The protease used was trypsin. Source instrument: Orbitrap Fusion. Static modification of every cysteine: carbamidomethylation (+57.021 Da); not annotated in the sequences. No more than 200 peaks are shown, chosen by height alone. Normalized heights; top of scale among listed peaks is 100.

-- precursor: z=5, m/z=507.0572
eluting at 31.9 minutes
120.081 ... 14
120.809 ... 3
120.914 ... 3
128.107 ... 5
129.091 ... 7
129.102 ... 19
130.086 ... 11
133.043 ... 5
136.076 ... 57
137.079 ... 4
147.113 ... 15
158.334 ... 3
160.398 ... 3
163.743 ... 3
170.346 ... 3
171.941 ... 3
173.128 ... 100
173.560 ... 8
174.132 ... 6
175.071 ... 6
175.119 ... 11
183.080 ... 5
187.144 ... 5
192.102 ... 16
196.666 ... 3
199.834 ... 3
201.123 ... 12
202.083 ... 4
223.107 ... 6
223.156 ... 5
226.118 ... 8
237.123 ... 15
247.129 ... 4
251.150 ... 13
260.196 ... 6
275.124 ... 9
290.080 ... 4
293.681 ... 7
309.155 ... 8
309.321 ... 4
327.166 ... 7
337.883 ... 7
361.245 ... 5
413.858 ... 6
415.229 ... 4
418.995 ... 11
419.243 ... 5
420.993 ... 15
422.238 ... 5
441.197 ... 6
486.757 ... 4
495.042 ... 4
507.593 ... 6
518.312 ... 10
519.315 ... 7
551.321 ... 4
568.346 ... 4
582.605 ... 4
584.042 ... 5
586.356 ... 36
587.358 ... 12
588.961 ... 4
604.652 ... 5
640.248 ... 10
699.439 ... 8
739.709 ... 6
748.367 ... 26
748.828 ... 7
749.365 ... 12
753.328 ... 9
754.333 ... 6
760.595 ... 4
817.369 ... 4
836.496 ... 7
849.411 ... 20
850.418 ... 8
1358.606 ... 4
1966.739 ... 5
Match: SLDSYHHLQCFGIHHLPQTIK
Probability correct: 0.90
PTMs: only the fixed ones
Elemental formula: C114H171N33O31S
Calculated mass: 2530.2539 Da
Error: -1.7 ppm
Intensity explained: 52%
Bond coverage: 7 of 20
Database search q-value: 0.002
Measured neutral mass: 2530.250 Da
Interpreted peaks: imm(F) (120.081), y1-18 (129.102), y1-17 (130.086), imm(C(cam)) (133.043), imm(Y) (136.076), imm(Y) isotope (137.079), y1 (147.113), a2 (173.128), a2 isotope (174.132), b2 (201.123), internal-HL-28 (223.156), internal-PQ (226.118), internal-HH-28 (247.129), internal-HL (251.150), y2 (260.196), internal-HH (275.124), y5^2 (293.681), internal-PQT-18 (309.155), internal-PQT (327.166), y3 (361.245), y5-18 (568.346), y5 (586.356), y5 isotope (587.358), y6 (699.439), y7 (836.496)